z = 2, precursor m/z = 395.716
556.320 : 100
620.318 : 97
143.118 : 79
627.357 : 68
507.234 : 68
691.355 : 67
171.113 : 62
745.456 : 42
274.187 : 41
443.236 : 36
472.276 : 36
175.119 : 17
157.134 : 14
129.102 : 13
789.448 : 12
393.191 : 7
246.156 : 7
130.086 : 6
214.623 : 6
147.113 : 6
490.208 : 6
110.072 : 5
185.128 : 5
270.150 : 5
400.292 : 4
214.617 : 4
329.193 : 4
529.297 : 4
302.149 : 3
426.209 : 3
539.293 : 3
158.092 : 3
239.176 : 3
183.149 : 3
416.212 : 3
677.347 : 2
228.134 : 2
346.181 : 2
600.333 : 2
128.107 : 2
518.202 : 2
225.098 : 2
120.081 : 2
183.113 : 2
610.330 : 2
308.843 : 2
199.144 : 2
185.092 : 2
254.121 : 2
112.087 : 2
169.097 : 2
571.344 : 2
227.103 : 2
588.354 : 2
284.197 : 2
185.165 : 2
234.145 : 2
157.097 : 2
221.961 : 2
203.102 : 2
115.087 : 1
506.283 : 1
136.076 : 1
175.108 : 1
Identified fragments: 175.119 y1 +R, 246.156 y2 +A, 393.191 y3 +M[Oxidation], 507.234 y4 +N, 254.121 y4++, 620.318 y5 +L, 691.355 y6 +A, 346.181 y6++, 171.113 b2 +VA, 284.197 b3 +L, 158.092 y1-NH3, 329.193 y3-CH4SO, 443.236 y4-CH4SO, 490.208 y4-NH3, 556.320 y5-CH4SO, 302.149 y5-NH3++, 627.357 y6-CH4SO, 143.118 a2, 157.134 int. AL-CO, 185.128 int. AL, 228.134 int. LN, 112.087 immonium R-NH3
Putative peptide: VALNM[Oxidation]AR [0.99]
Calculated mass: 789.4167 Da; Share of listed intensity explained: 73%; Backbone bonds with an ion: 6 of 6; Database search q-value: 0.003; From protein: Lymphokine-activated killer T-cell-originated protein kinase (PBK, Q96KB5); Residues: 146-152; Organism: Homo sapiens; Order not fixed by the main ion series: none

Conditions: The sample is from Homo sapiens. Conditions of this sample: strain: U2OS; material: cell lysate pull-down (bound fraction); extract: nanotrap immunoprecipitation. The digestion used trypsin. The mass spectrometer used for acquisition was Q Exactive HF. The software merged each recognised isotope cluster into one peak at charge 1.